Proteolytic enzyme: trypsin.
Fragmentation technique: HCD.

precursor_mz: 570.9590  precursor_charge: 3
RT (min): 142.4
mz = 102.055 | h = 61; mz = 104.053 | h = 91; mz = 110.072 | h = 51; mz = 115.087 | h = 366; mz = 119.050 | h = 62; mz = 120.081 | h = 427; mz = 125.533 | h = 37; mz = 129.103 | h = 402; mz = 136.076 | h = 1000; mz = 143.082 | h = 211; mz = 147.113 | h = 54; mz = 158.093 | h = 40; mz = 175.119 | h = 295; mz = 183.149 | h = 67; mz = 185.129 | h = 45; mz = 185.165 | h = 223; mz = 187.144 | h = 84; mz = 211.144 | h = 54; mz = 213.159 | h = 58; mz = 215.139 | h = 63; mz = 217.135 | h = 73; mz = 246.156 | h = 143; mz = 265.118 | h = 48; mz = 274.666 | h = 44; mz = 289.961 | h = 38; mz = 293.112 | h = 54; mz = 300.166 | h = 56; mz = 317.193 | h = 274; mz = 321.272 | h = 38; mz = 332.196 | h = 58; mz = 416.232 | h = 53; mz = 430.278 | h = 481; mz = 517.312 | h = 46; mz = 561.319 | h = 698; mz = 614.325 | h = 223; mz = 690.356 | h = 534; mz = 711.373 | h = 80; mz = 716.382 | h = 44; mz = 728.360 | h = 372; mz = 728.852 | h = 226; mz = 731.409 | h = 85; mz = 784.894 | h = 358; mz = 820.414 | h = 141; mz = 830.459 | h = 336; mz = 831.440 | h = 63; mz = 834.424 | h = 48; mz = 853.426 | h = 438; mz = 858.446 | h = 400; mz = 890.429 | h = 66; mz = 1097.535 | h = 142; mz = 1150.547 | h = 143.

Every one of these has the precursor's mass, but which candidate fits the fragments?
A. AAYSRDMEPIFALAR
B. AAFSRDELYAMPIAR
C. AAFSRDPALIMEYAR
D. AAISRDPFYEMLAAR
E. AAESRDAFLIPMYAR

D, AAISRDPFYEMLAAR. Ion types: b and y; matched: 6 for A, 7 for B, 6 for C, 16 for D and 5 for E.

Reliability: very strong, 99%
Labelled peaks: 136.076 Y immonium | 561.319 y5 | 690.356 y6 | 430.278 y4 | 853.426 y7 | 120.081 F immonium | 858.446 b8 | 728.360 y12++ | 115.087 a2 | 784.894 y13++ | 175.119 y1 | 317.193 y3 | 614.325 b6 | 143.082 b2 | 1150.547 b10 | 246.156 y2 | 1097.535 y9 | 820.414 y14++ | 104.053 M immonium | 711.373 b7 | 102.055 E immonium | 300.166 y3-NH3 | 293.112 YE internal | 265.118 YE-CO internal | 185.129 AI internal | 158.093 y1-NH3